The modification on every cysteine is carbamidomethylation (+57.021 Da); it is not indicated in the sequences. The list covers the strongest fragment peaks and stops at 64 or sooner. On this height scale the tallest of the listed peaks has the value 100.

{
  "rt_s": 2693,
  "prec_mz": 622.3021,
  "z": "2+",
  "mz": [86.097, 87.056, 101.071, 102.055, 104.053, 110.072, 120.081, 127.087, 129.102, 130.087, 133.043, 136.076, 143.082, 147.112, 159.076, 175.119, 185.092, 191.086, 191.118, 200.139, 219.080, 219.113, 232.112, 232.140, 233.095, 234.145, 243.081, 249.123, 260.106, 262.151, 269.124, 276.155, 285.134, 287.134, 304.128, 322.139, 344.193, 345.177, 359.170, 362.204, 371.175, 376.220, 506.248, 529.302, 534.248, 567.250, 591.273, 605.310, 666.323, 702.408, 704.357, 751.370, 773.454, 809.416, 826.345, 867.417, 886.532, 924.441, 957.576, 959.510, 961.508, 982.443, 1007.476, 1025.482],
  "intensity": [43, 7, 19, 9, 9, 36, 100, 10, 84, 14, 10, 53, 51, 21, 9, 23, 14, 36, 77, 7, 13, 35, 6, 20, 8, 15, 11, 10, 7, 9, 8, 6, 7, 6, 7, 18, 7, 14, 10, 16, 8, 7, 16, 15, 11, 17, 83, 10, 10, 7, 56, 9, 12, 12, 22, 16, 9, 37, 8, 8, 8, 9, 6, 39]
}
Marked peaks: 147.112 (y1 +K) | 234.145 (y2 +S) | 362.204 (y3 +Q) | 534.248 (y5 +GD) | 591.273 (y6 +G) | 704.357 (y7 +L) | 867.417 (y8 +Y) | 924.441 (y9 +G) | 1025.482 (y10 +T) | 219.113 (b2 +AF) | 129.102 (y1-H2O) | 130.087 (y1-NH3) | 344.193 (y3-H2O) | 345.177 (y3-NH3) | 287.134 (y6-H2O(2+)) | 1007.476 (y10-H2O) | 359.170 (b4-H2O) | 191.118 (a2) | 249.123 (FT internal) | 304.128 (TGY-H2O internal) | 322.139 (TGY internal) | 86.097 (imm(L/I)) | 101.071 (imm(Q)) | 120.081 (imm(F)) | 136.076 (imm(Y))
Plausible peptides:
* AFTGYLGGDQSK: very high
Precursor mass error: +1.3 ppm
Intensity explained: 61%
Bond coverage: 9 of 11
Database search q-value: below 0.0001
Residues whose order the peaks leave open: A1-F2, G8-D9
Likely also present: ASQALAVNISAAK/2 at m/z 622.35, with 159.076 (b2) | 376.220 (y4) | 773.454 (y8) | 886.532 (y9) | 957.576 (y10)

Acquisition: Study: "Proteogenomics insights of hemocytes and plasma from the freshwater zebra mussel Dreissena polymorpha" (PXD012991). Species: Dreissena polymorpha. The proteins underwent trypsin digestion. Spectrometer: Q Exactive.